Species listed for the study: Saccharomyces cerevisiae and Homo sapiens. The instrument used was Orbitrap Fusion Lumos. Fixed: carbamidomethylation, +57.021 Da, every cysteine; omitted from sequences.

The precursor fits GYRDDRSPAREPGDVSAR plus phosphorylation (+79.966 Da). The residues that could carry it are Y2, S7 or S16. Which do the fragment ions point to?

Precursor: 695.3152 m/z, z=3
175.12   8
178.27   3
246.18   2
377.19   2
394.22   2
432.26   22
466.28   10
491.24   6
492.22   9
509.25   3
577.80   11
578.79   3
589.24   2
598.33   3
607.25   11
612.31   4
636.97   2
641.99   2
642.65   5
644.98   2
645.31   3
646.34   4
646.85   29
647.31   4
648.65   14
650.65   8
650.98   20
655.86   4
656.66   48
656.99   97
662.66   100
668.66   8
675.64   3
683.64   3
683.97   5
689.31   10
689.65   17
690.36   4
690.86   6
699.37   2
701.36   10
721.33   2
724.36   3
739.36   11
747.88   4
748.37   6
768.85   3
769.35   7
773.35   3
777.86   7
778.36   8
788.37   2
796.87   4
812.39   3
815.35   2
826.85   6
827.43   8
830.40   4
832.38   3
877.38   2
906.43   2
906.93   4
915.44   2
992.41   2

The peptide is GYRDDRS[+79.9663]PAREPGDVSAR, with the modification on S7. Evidence: b4 at 492.22, b5 at 607.25 and y13²⁺ at 739.36. Fits S7. Does not fit Y2. y4 at 432.26, y11²⁺ at 577.80 and y7 at 701.36 can be explained by S7 but not by S16.

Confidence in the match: 0.99
Annotation:
175.12	y1
377.19	b3
432.26	y4
492.22	b4
577.80	y11²⁺
589.24	b5-H2O
607.25	b5
612.31	y12-H3PO4²⁺
662.66	precursor-H3PO4³⁺
689.31	precursor-H2O³⁺
689.65	precursor-NH3³⁺
690.36	y13-H3PO4²⁺
690.86	y13-H3PO4²⁺ isotope
701.36	y7
739.36	y13²⁺
747.88	y14-H3PO4²⁺
748.37	y14-H3PO4²⁺ isotope
777.86	b14-H3PO4²⁺
778.36	b14-H3PO4²⁺ isotope
796.87	y14²⁺
812.39	y8-H2O
826.85	b14²⁺
830.40	y8
832.38	b7-H3PO4
906.43	b17-H3PO4²⁺
906.93	b17-H3PO4²⁺ isotope